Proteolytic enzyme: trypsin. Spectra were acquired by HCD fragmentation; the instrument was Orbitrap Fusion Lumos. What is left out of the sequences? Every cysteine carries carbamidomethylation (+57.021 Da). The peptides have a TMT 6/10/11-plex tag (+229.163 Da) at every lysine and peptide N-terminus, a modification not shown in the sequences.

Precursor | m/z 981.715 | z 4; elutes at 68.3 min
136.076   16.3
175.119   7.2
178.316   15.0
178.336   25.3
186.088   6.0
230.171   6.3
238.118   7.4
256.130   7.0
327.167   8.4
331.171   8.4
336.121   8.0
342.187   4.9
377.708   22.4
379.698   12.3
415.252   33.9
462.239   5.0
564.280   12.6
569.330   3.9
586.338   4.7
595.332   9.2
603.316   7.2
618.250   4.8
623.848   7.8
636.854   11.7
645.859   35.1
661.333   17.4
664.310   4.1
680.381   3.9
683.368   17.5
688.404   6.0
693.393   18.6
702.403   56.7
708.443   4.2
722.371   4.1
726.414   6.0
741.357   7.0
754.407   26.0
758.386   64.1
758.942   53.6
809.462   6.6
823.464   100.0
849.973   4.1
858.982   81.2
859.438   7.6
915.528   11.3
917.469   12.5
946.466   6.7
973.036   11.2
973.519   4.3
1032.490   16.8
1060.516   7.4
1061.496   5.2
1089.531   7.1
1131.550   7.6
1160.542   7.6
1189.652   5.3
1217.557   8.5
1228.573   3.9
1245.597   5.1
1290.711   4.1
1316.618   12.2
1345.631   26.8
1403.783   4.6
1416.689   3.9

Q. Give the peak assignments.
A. 175.12 = y1, 564.28 = y4, 661.33 = y5, 331.17 = y5^2, 758.39 = y6, 379.70 = y6^2, 859.44 = y7, 946.47 = y8, 1060.52 = y9, 1131.55 = y10, 1245.60 = y11, 1316.62 = y12, 415.25 = b2, 569.33 = b4, 683.37 = b5, 754.41 = b6, 917.47 = b7, 1032.49 = b8, 1089.53 = b9, 1160.54 = b10, 1217.56 = b11, 1345.63 = b12, 741.36 = y6-17, 1228.57 = y11-17, 726.41 = a6, 186.09 = internal-GAG, 238.12 = internal-PSA-18, 256.13 = internal-PSA, 327.17 = internal-PSAA, 336.12 = internal-YDG, 603.32 = internal-PSAAYL, 618.25 = internal-PGNAYD, 136.08 = Y immonium, 230.17 = intact tag

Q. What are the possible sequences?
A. {"GQPGNAYDGAGQPSAAYLSMSQGAVANANSTPPPYER": "99%"}

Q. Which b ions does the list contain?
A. b2, b4, b5, b6, b7, b8, b9, b10, b11 and b12.

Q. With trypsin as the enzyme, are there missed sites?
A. No, none.

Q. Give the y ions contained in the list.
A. y1, y4, y5, y6, y7, y8, y9, y10, y11 and y12.

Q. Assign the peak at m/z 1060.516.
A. Peak at m/z 1060.516, assigned y9: the last 9 residues (NSTPPPYER), charge 1+.